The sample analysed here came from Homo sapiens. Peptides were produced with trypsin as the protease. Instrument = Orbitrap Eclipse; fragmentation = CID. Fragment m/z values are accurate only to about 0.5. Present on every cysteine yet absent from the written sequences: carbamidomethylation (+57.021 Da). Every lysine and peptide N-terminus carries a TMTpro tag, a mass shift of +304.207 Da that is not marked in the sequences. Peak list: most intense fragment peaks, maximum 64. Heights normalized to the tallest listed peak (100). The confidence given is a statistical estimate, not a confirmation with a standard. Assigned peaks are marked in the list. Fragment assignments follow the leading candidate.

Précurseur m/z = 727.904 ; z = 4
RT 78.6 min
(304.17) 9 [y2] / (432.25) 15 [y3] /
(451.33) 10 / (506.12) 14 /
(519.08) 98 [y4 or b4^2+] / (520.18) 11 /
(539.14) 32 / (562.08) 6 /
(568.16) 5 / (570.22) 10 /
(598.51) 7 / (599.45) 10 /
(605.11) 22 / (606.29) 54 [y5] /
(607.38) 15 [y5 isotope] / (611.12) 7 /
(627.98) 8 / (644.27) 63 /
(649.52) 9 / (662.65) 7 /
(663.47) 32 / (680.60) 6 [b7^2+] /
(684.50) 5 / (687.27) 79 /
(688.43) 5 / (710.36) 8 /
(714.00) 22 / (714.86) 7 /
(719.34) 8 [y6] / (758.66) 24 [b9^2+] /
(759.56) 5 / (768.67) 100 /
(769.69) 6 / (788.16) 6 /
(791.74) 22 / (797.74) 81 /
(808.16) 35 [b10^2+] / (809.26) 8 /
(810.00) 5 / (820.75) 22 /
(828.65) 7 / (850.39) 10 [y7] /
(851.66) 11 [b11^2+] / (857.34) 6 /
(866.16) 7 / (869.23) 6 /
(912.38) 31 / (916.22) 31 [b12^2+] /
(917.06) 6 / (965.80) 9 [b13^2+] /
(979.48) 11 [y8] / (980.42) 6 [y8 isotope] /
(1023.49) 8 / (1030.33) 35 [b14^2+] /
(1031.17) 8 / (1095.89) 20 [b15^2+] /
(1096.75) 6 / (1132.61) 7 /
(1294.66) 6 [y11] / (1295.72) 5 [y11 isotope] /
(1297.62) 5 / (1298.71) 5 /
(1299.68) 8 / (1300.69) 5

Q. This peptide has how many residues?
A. Number of residues: 21.

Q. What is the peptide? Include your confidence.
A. VLSKPPEGVVSEVEMLSSQER
Match confidence: 0.99